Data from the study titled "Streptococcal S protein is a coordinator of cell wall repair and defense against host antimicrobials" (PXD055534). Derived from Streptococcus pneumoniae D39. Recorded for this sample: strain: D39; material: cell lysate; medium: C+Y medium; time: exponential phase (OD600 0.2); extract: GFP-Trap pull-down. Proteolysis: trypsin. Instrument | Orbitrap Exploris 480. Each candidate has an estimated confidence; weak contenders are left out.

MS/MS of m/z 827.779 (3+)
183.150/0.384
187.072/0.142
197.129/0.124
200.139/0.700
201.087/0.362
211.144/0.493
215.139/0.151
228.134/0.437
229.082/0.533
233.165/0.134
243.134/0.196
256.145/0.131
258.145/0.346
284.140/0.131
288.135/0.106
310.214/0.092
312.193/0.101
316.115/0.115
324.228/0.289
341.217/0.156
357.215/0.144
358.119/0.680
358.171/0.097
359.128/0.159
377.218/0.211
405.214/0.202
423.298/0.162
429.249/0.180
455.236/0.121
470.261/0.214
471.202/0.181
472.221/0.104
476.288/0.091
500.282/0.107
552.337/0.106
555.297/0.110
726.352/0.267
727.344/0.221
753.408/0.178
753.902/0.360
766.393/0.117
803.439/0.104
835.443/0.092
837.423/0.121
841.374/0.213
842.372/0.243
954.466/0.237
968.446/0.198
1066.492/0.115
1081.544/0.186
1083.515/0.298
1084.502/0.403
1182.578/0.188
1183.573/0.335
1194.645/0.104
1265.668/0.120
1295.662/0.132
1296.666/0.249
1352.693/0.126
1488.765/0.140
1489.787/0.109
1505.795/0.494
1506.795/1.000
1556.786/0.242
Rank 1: NILEIGTAIGFSALLMAEHAPNAK - 0.99
PTMs: none; Elemental formula: C111H181N29O33S; Theoretical neutral mass: 2480.3097 Da; Share of listed intensity explained: 23%; Bonds covered: 14 of 23; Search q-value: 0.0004; Protein: tRNA 5-hydroxyuridine methyltransferase (trmR, A0A0H2ZMH1); Protein positions: 71-94; Protein's organism: Streptococcus pneumoniae
Peak labels: a_2+ = 200.139 | b_2+ = 228.134 | b_3+ = 341.217 | int IGFS = 405.214 | y_4+ = 429.249 | b_4+ = 470.261 | y_5+ = 500.282 | y_7+ = 766.393 | y_16++ = 835.443 | y_8+ = 837.423 | y_9+ = 968.446 | y_10+ = 1081.544 | y_11+ = 1194.645 | y_12+ = 1265.668 | y_13+ = 1352.693 | y_15+ = 1556.786